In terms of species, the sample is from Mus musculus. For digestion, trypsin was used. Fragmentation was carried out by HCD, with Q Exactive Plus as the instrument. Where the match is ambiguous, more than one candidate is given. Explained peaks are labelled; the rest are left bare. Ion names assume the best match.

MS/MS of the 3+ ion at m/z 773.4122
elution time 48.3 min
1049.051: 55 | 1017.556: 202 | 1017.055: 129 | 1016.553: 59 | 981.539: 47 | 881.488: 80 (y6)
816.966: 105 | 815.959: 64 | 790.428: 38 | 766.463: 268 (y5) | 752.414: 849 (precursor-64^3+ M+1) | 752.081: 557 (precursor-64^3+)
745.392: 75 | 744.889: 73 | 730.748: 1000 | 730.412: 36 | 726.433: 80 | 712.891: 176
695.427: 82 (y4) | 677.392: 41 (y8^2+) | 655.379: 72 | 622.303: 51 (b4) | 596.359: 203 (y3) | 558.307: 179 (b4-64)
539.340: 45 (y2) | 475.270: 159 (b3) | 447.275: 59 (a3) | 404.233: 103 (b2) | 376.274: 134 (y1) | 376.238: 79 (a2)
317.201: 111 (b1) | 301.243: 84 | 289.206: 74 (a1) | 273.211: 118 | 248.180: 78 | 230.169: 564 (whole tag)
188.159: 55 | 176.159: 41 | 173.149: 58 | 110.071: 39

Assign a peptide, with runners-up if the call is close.
(tmt)-SSAM(ox)PVM(ox)K(tmt)DDAVGYK(tmt) (very strong, 99%)

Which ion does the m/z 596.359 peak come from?
m/z 596.359 = y3; the last 3 residues (GYK), charge 1+.